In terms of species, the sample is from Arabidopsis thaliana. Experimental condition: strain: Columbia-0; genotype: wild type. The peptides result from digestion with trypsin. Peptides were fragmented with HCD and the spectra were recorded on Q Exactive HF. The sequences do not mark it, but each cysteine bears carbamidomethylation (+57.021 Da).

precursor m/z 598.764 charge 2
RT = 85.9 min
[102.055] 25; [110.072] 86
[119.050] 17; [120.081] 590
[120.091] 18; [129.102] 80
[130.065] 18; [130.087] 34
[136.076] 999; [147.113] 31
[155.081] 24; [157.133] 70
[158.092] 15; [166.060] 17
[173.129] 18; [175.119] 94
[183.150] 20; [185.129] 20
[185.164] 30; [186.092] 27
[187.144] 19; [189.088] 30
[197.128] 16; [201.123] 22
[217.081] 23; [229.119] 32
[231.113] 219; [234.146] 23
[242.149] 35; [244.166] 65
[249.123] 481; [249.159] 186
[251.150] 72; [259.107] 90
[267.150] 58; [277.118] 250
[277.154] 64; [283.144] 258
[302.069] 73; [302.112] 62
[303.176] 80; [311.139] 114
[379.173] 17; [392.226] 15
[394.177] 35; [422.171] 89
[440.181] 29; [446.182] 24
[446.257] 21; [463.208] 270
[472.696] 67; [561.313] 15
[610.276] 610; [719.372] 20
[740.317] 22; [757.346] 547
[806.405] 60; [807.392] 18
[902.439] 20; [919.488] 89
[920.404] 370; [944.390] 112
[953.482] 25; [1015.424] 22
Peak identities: a1 = 102.055 | imm. F = 120.081 | imm. Y = 136.076 | y1-17 = 158.092 | y1 = 175.119 | a2 = 249.123 | b2-18 = 259.107 | b2 = 277.118 | internal FY-28 = 283.144 | y2 = 303.176 | internal FY = 311.139 | y5^2 = 379.173 | b3-18 = 422.171 | b3 = 440.181 | y3-17 = 446.182 | y3 = 463.208 | y4 = 610.276 | y5-17 = 740.317 | y5 = 757.346 | y6 = 920.404
First choice: EFYFFCQR [99%]
Modified residues: only the fixed ones | Calculated monoisotopic mass: 1195.5121 Da | Residues the ladder does not order: E1-F2